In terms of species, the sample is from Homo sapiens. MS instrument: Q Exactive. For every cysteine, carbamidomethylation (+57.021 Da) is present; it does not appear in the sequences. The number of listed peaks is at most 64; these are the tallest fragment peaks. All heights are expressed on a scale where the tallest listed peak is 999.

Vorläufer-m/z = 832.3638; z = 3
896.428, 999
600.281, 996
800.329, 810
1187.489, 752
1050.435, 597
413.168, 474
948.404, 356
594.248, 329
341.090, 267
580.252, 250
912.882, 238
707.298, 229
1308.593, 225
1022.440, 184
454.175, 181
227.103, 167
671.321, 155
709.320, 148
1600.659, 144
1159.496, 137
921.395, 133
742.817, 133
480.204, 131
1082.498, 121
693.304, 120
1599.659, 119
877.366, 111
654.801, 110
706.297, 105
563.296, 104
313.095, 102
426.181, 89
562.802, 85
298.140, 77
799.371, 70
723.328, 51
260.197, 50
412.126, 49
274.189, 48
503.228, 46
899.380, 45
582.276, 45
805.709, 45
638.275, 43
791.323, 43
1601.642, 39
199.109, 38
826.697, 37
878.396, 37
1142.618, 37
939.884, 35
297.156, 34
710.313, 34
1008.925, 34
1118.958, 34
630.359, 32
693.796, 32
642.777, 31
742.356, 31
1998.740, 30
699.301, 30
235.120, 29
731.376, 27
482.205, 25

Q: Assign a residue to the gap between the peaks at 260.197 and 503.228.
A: Peak-to-peak difference 243.031; matches tyrosine (Y) with phosphorylation, residue mass 243.030.

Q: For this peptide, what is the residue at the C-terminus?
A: Lysine, K.

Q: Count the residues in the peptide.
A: Length: 21 residues.

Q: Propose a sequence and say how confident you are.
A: YCRPESQEHPEADPGAAPY(+79.97)LK (almost certain)

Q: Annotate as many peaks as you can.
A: internal PE-CO at 199.109; internal PE at 227.103; internal HP at 235.120; y2 at 260.197; internal PGAA at 297.156; internal PEA at 298.140; internal PY(+79.97)-CO at 313.095; internal PY(+79.97) at 341.090; internal APY(+79.97) at 412.126; internal PEAD at 413.168; internal PY(+79.97)L at 454.175; b3 at 480.204; internal SQEH at 482.205; y3 at 503.228; y4-H2O at 582.276; b9++ at 594.248; y4 at 600.281; b10++ at 642.777; y12++ at 654.801; y5 at 671.321; b5 at 706.297; b11++ at 707.298; y13++ at 723.328; y6 at 742.356; b12++ at 742.817; b13-H2O++ at 791.323; y7 at 799.371; b13++ at 800.329; precursor-NH3+++ at 826.697; b15++ at 877.366; y8 at 896.428; b16++ at 912.882; b7 at 921.395; b17-NH3++ at 939.884; b17++ at 948.404; a8 at 1022.440; b8 at 1050.435; y10 at 1082.498; a9 at 1159.496; b9 at 1187.489; y12 at 1308.593; b13 at 1599.659; b13 13C at 1600.659; b13 13C2 at 1601.642